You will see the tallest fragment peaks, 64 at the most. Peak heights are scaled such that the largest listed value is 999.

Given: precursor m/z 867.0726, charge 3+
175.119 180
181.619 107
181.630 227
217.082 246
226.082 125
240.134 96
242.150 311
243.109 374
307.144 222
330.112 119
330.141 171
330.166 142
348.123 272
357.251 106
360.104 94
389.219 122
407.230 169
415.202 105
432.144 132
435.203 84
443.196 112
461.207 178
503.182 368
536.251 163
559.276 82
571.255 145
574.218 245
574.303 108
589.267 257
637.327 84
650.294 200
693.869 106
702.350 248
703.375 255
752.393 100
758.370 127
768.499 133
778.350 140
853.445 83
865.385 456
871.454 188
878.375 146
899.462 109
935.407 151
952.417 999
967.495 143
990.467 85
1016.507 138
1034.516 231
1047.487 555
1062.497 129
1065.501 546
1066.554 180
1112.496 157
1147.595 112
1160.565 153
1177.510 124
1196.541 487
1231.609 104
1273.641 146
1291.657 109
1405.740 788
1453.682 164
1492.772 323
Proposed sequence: VYC(cam)ENQPMLPIGLSDIPGEAMVK with a potassium ion in place of a proton (+37.956 Da); the site is not settled
Est. probability: 40%
Competing matches: GSAC(cam)GSRAPSEYSSHLNSSSRASSR selected as M+1 (10%)
Another sequence also explains some of the peaks.
Precursor neutral mass: 2598.196 Da
Peak identities, taking the likeliest candidate: y18++ = 967.50

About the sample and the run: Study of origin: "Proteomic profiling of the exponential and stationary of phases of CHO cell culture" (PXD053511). Organism: Cricetulus griseus. The peptides result from digestion with trypsin. Instrument used: Orbitrap Eclipse. Fragmentation used: HCD.